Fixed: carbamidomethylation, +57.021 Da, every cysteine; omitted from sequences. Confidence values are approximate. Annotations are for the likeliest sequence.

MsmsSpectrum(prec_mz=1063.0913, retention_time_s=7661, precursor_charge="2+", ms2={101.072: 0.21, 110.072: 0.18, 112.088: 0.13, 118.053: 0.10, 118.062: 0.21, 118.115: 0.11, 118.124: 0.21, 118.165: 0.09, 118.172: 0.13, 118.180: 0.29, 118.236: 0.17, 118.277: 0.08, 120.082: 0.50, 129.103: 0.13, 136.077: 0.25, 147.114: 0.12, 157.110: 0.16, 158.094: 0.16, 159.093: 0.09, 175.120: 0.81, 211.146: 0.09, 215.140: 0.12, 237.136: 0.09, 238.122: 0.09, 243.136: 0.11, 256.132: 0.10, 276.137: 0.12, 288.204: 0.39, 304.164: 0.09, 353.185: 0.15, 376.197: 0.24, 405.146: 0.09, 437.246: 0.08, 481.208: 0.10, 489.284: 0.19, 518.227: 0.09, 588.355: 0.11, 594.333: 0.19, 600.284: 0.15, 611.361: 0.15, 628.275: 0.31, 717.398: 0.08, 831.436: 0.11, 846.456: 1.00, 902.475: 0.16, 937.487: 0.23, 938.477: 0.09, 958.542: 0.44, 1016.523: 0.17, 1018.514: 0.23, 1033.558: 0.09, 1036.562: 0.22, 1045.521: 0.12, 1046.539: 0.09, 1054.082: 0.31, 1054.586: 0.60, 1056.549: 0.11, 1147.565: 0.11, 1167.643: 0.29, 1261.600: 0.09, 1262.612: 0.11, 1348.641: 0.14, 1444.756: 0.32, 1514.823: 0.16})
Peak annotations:
175.120 → y(1)
288.204 → y(2)
958.542 → y(8)
1167.643 → b(11)
1514.823 → b(14)
157.110 → y(1)-H2O
158.094 → y(1)-NH3
594.333 → y(5)-NH3
1056.549 → y(9)-NH3
237.136 → b(2)-NH3
846.456 → b(16)-NH3 2+
1054.082 → precursor-H2O 2+
1054.586 → precursor-NH3 2+
211.146 → internal PL
215.140 → internal EL-CO
243.136 → internal EL
112.088 → Imm-R-NH3
120.082 → Imm-F
Match: RPLIISAAETDSIFPPELR
Estimated confidence: 0.60
Alternatives: other (confidence 0.40)
Neutral mass: 2124.168 Da

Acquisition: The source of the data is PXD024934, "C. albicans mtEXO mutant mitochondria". Origin (species): Candida albicans. Recorded for this sample: material: isolated mitochondria; extract: FASP trypsin digest. Protease used: trypsin. Fragmentation was carried out by HCD, with LTQ Orbitrap Elite as the instrument.